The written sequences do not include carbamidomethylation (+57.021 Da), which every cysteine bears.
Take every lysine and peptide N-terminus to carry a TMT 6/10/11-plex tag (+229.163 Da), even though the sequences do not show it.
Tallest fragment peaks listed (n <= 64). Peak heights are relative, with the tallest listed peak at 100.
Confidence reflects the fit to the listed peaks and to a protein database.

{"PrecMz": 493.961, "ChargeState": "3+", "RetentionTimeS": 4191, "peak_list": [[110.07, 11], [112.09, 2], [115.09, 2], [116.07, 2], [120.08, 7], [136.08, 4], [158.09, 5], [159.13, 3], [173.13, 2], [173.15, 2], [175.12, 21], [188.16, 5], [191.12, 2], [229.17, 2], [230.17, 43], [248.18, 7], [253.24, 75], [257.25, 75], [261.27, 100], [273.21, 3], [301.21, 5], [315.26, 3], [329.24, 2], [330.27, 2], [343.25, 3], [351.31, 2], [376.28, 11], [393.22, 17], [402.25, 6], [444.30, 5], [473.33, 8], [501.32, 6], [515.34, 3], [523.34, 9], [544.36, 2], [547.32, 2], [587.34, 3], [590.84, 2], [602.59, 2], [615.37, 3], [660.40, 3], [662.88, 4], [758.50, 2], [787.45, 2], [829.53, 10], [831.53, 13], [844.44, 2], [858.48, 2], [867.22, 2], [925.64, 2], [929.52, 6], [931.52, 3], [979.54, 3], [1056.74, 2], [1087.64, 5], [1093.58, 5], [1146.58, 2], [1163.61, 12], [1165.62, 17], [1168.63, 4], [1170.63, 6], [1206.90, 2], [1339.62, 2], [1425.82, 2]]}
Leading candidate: ATVNKDAFR
ID confidence: 90%
PTMs: only the fixed ones | Molecular formula: C60[13C]8H112N16[15N]2O18 | Theoretical neutral mass: 1478.8611 Da | Protein match: 60S ribosomal protein L27 (MGAL_10B017705, A0A8B6CM15) | Protein positions: 94-102 | Organism: Mytilus galloprovincialis | Neutral mass: 1478.861 Da | Stretches of unproven order: K5-D6, A7-F8
Peak annotations: {"y1": 175.12, "y3": 393.22, "b1": 301.21, "b2": 402.25, "b3": 501.32, "b4": 615.37, "b6": 1087.64, "y1-NH3": 158.09, "a1": 273.21, "a3": 473.33, "imm R-NH3": 112.09, "imm F": 120.08, "whole tag": 230.17}

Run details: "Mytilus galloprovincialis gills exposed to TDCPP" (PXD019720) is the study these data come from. The sample derives from Mytilus galloprovincialis. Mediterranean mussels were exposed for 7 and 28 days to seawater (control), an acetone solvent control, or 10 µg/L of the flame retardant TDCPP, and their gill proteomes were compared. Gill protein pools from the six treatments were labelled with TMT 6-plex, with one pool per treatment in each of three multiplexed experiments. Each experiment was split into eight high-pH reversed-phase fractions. The sample: run type: fraction series; material: gills; mixed conditions: control, solvent control (acetone) and TDCPP 10 µg/L at 7 and 28 days; extract: high pH reversed-phase peptide fraction; fraction: fraction 7. For digestion, trypsin was used. The experiment used LTQ Orbitrap Elite as its mass spectrometer.